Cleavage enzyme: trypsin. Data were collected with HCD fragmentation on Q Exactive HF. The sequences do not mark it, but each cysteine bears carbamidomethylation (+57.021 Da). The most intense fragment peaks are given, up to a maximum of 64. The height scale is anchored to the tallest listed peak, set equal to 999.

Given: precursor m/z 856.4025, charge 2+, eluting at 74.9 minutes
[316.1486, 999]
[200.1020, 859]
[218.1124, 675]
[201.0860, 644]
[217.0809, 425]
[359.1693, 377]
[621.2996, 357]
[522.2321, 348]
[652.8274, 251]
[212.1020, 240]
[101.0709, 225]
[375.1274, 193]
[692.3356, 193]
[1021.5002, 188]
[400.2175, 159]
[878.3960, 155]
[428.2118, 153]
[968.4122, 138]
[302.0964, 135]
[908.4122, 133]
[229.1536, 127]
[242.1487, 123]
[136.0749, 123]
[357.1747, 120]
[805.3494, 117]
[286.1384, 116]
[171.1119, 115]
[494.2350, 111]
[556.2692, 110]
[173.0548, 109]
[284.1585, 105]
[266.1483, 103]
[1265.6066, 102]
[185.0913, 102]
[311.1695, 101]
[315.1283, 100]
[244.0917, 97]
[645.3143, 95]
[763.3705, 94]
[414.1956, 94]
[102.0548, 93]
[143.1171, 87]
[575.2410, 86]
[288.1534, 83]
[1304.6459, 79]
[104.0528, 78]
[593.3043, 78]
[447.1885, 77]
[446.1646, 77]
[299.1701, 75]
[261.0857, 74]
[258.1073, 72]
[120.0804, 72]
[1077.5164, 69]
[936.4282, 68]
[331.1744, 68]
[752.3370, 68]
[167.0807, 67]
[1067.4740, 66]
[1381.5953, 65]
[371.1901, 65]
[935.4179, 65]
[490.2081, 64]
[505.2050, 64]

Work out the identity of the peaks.
218.11: y2, 645.31: y7, 1265.61: y12, 217.08: b2, 316.15: b3, 447.19: b4, 805.35: b7, 968.41: b8, 1067.47: b9, 1381.60: b13, 200.10: y2-H2O, 201.09: y2-NH3, 371.19: y4-NH3, 556.27: y6-H2O, 288.15: a3, 242.15: internal VAA, 244.09: internal ADG, 258.11: internal AAD, 286.14: internal DGL, 299.17: internal GLQ, 315.13: internal AADG, 357.17: internal VAAD, 359.17: internal PNF, 414.20: internal DGLQ, 490.21: internal MPNF, 522.23: internal PNFY, 621.30: internal PNFYV, 692.34: internal PNFYVA, 101.07: Q immonium, 104.05: M immonium, 120.08: F immonium, 136.07: Y immonium

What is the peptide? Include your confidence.
TDVMPNFYVAADGLQA 0.99

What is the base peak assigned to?
m/z 316.1486, ion b3, the first 3 residues (TDV), charge 1+.

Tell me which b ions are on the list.
b2, b3, b4, b7, b8, b9 and b13.

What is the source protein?
beta-N-acetylhexosaminidase (LOC116300351, A0A6P8IF06, Actinia tenebrosa), residues 140 to 155.

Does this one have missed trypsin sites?
No missed sites.